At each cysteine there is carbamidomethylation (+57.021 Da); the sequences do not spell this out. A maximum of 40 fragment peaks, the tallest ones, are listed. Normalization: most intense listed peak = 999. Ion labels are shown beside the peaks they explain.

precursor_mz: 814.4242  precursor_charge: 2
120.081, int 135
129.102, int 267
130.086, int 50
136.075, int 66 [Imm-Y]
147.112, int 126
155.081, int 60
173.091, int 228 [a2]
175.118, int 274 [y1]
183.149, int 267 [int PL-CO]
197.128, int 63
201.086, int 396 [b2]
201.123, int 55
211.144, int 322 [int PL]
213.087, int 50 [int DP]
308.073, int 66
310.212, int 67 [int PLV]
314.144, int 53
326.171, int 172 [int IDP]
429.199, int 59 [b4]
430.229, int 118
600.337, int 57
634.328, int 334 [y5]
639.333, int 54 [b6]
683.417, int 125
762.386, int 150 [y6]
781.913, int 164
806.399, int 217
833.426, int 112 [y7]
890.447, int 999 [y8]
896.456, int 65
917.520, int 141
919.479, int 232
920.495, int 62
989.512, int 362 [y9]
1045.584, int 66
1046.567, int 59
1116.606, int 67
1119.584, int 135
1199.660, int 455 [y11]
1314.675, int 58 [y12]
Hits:
1. AEIDPLVGAQPYQAR 99%
Molecular formula: C72H114N20O23 | Monoisotopic mass: 1626.8366 Da | Matched intensity: 65% | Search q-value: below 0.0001 | Observed mass: 1626.834 Da

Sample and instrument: The proteins underwent trypsin digestion. Note that the instrument was Q Exactive.